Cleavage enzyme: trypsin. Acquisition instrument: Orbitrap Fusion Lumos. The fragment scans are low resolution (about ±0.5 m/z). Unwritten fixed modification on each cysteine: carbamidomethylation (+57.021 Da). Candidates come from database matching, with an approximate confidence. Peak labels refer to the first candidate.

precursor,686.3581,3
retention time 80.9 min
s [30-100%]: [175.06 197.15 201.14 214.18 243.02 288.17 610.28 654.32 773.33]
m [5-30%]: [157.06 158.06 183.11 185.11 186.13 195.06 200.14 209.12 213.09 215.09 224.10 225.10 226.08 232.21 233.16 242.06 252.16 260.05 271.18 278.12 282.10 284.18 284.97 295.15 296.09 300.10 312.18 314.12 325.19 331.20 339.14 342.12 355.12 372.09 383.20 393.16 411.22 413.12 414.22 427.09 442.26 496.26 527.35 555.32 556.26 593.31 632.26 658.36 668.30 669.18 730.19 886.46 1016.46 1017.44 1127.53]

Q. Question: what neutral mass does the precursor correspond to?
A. (m/z − 1.00728) × 3 = 2056.052 Da.

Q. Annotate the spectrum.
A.
175.06  y1
312.18  y2
383.20  y3
496.26  y4
610.28  y5
773.33  y6
1016.46  y8
242.06  b2
442.26  b4
555.32  b5
278.12  b5^2
654.32  b6
593.31  y5-NH3
224.10  b2-H2O
214.18  a2
527.35  a5
157.06  y1-H2O or b3^2
295.15  b3-H2O or y2-NH3

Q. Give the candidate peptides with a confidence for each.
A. KIAEIVCVQNEYNIAHR [almost certain, 99%]

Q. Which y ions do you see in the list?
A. y1, y2, y3, y4, y5, y6 and y8.

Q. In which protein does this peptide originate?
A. Pyridoxine 4-dehydrogenase (pdxI, P25906), residues 174 to 190.

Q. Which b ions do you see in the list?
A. b2, b4, b5 and b6.